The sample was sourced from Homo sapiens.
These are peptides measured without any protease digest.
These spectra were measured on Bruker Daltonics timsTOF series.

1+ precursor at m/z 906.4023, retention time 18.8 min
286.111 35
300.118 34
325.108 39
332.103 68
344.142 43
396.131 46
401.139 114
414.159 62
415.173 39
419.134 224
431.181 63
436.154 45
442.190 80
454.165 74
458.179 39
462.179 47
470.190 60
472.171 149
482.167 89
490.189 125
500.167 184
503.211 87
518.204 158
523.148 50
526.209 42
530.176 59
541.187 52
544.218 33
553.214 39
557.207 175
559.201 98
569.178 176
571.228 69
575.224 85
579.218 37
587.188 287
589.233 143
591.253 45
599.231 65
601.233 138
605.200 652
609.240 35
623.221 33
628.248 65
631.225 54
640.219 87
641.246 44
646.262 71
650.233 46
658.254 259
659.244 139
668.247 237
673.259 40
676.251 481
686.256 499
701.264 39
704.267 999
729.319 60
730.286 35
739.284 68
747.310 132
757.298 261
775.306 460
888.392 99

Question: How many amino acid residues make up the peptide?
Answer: It contains 9 residues.

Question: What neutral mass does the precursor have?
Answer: Result 905.395 Da; calc: (m/z − 1.00728) × 1.

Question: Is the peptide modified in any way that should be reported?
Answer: None.

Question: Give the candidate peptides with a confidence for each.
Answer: GESSEDVAL (high, 99%)

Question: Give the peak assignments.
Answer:
704.267  b7
605.200  b6
686.256  b7-H2O
775.306  b8
587.188  b6-H2O
757.298  b8-H2O
419.134  SSED internal
472.171  b5-H2O
747.310  a8
490.189  b5
888.392  parent-H2O
332.103  SED internal
431.181  SEDV internal
462.179  a5
344.142  EDV internal

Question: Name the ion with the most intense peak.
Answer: The peak at m/z 704.267 belongs to b7, i.e. the first 7 residues (GESSEDV), charge 1+.